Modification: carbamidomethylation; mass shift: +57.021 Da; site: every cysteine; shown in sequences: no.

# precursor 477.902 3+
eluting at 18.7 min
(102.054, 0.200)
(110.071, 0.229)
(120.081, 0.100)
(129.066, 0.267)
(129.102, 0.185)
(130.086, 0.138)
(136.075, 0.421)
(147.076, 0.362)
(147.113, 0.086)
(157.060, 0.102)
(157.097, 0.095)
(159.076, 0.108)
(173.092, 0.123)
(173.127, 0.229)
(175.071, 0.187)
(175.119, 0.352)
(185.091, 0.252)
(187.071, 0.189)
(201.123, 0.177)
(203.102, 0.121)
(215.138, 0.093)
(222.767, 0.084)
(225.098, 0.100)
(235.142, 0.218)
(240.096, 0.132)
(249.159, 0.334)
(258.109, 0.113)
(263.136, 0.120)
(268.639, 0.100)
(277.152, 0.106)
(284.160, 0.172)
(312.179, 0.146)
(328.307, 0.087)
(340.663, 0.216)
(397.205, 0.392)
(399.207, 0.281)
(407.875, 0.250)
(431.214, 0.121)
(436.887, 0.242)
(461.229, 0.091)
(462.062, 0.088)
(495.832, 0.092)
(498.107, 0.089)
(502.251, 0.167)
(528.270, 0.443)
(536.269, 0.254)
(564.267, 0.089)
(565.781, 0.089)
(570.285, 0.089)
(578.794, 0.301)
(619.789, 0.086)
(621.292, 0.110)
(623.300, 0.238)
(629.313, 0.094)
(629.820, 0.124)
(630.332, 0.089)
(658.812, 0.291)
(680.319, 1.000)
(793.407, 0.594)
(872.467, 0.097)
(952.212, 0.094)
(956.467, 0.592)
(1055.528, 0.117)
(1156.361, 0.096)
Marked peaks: y1 (175.12), y2 (312.18), y3 (399.21), y4 (536.27), y4++ (268.64), y5 (623.30), y6 (680.32), y6++ (340.66), y7 (793.41), y7++ (397.21), y8 (956.47), y9 (1055.53), y9++ (528.27), y10++ (578.79), y11++ (629.31), b2 (175.07), y10-NH3++ (570.29), b2-H2O (157.06), b3-H2O (258.11), b6-H2O (621.29), a2 (147.08), TV-CO internal (173.13), TT-H2O internal (185.09), TV internal (201.12), TT internal (203.10), SH internal (225.10), VY-CO internal (235.14), YI-CO internal (249.16), VY internal (263.14), YI internal (277.15), immonium H (110.07), immonium Y (136.08), y11++ isotope (629.82)
Best candidate: SSTTVYIGSHSHR
Posterior probability: 99%
Next best: none found
Chemical formula: C60H94N20O21
Calculated monoisotopic mass: 1430.6902 Da
Explained intensity: 67%
Measured neutral mass: 1430.684 Da

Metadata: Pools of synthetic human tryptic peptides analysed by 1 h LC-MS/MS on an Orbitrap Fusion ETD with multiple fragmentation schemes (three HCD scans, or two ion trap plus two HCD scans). Conditions of this sample: run type: standard. The method of fragmentation was HCD. Sample: chemically synthesised peptides.